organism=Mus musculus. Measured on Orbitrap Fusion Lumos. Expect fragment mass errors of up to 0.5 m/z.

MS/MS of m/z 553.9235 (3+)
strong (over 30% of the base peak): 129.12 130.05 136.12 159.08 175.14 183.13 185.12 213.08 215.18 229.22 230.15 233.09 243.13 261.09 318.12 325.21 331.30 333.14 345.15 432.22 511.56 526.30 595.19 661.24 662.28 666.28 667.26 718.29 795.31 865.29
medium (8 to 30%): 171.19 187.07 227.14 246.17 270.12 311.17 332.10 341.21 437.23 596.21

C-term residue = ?
Arginine (R).

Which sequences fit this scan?
  WSSMEIMEAYSVAR (high)

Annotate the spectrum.
175.14 = y1 | 246.17 = y2 | 345.15 = y3 | 432.22 = y4 | 595.19 = y5 | 666.28 = y6 | 795.31 = y7 | 311.17 = b5++ | 865.29 = b7 | 333.14 = a3 | 136.12 = imm(Y) | 159.08 = imm(W) | 667.26 = y6 M+1

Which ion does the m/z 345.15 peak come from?
You are looking at y3 at m/z 345.15, which corresponds to the last 3 residues (VAR), charge 1+.

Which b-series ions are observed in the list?
b5 and b7.